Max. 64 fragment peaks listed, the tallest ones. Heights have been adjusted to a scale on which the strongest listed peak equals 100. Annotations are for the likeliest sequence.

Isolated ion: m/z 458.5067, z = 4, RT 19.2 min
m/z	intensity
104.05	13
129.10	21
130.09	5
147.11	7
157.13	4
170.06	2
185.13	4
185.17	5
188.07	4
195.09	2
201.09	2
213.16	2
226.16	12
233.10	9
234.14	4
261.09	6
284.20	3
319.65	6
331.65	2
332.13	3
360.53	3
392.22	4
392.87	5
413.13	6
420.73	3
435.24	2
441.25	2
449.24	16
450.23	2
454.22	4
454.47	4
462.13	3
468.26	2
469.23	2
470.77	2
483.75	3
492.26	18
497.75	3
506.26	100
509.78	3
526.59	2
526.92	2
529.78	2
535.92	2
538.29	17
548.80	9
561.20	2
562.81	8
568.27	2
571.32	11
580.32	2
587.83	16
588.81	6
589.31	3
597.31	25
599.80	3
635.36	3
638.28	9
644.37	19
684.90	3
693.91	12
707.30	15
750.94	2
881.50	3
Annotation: 147.11 [y1 +K], 234.14 [y2 +S], 468.26 [y4 +PH], 881.50 [y8], 441.25 [y8++], 509.78 [y9++ +H], 538.29 [y10++ +G], 587.83 [y11++ +V], 392.22 [y11+++], 644.37 [y12++ +L], 693.91 [y13++ +V], 261.09 [b2 +ME], 332.13 [b3 +A], 129.10 [y1-H2O], 130.09 [y1-NH3], 529.78 [y10-NH3++], 635.36 [y12-H2O++], 684.90 [y13-H2O++], 233.10 [a2], 284.20 [internal ALV], 104.05 [immonium M]
Putative IDs:
* MEALVLVGHGSRLPHSK: 99%
Elemental formula: C80H135N25O22S | Intensity explained: 32% | Protein match: Sirohydrochlorin cobaltochelatase (cbiX, P61819) | Taxon: Methanococcus maripaludis | Precursor neutral mass: 1829.998 Da | Order not shown by the fragments: M1-E2, G10-L13, P14-H15

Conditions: Species in the dataset: Nitratidesulfovibrio vulgaris str. Hildenborough and Methanococcus maripaludis S2. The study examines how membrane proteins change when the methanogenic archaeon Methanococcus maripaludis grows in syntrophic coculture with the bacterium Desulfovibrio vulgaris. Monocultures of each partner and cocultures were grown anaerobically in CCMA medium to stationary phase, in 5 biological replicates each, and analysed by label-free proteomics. The peptides result from digestion with trypsin. These are HCD spectra acquired on Orbitrap Exploris 480.